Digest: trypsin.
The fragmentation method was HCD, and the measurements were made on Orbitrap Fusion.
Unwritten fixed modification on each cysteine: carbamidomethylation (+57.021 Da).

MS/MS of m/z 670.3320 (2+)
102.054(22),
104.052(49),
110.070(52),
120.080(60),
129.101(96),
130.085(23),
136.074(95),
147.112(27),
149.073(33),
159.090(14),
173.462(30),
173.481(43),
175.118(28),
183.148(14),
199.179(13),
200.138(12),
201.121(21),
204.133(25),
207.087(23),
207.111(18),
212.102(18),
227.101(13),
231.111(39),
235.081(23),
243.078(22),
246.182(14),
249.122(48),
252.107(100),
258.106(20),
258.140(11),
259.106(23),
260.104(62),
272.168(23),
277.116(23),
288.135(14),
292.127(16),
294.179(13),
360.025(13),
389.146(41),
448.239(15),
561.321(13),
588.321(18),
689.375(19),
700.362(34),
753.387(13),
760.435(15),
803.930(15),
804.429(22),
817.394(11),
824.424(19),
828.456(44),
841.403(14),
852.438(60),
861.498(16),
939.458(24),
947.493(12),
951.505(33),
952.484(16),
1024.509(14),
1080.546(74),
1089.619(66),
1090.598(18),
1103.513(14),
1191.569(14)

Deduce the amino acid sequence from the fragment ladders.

Neutral mass 1338.649 Da (precursor m/z 670.3320, 2+).

y series | from C-terminus | start H2O + H+ (19.018):
y1 147.112: +128.094 = K
y2 246.182: +99.070 = V
y4 448.239: +202.057 = a gap that could be D + S
y5 561.321: +113.082 = L/I
y6 689.375: +128.054 = Q
y7 852.438: +163.063 = Y
y8 951.505: +99.067 = V
y9 1080.546: +129.041 = E
Step from the last y ion to MH+: 259.11 = a gap that could be C(+57.02) + V, or M + Q

Beginning at a proton (1.007), read the b ions from the N-terminus:
b2 260.104: +259.097 = a gap that could be C(+57.02) + V, or M + Q
b3 389.146: +129.042 = E

These steps get as far as <259.097>EVYQL<202.057>VK, leaving the gaps open. Any L could be I.

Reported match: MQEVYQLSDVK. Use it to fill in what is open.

The gap of 259.097 is MQ, calculated 259.099.
The gap of 202.057 is SD, calculated 202.059.
Total: 1338.649 Da calculated, 1338.649 Da from the precursor.

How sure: 99%
Peaks accounted for: y1 +K = 147.112 | y2 +V = 246.182 | y4 +SD = 448.239 | y5 +L = 561.321 | y6 +Q = 689.375 | y7 +Y = 852.438 | y8 +V = 951.505 | y9 +E = 1080.546 | b2 +MQ = 260.104 | b3 +E = 389.146 | y1-H2O = 129.101 | y1-NH3 = 130.085 | y10-NH3 = 1191.569 | b2-NH3 = 243.078 | immonium E = 102.054 | immonium M = 104.052 | immonium Y = 136.074